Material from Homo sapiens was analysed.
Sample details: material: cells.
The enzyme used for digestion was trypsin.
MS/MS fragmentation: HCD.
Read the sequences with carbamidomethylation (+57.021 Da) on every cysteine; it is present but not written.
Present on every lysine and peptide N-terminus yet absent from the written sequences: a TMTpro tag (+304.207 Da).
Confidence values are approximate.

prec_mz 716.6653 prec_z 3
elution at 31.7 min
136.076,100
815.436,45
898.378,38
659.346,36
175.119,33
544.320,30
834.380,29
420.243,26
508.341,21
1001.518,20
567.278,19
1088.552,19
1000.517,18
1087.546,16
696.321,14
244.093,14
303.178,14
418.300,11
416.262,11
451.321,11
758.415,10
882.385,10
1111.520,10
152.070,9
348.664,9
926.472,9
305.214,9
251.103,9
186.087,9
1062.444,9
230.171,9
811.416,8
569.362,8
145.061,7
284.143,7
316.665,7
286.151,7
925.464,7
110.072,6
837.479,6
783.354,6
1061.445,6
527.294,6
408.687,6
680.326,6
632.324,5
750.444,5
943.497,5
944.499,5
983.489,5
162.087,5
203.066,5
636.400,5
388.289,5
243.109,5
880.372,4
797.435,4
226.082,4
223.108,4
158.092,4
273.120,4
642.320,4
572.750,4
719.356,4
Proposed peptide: DM(ox)ESDYSGQGVDQLQR
Probability: 99%
Other contenders: none
Elemental formula: C81[13C]7H139N23[15N]2O35S | Matched intensity: 76% | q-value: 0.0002 | Observed mass: 2146.974 Da | Residues whose order the peaks leave open: none
Peaks accounted for: immonium Y (136.076); internal SG (145.061); y(1)-NH3 (158.092); y(1) (175.119); internal GQ (186.087); internal SD (203.066); internal YS-CO (223.108); internal GQG (243.109); internal DQ (244.093); internal YS (251.103); internal SGQ (273.120); y(2)-NH3 (286.151); y(2) (303.178); cleaved tag (305.214); y(3) (416.262); b(1) (420.243); y(4)-NH3 (527.294); y(4) (544.320); b(2) (567.278); b(3)-CH4SO (632.324); y(5)-NH3 (642.320); y(5) (659.346); b(3) (696.321); b(4)-CH4SO (719.356); y(6) (758.415); b(4) (783.354); y(7) (815.436); b(5)-CH4SO (834.380); b(5)-H2O (880.372); b(5) (898.378); y(8)-NH3 (926.472); y(8) (943.497); y(8) isotope (944.499); y(9)-NH3 (983.489); y(9) (1000.517); y(9) isotope (1001.518); b(6) (1061.445); y(10) (1087.546); y(10) isotope (1088.552)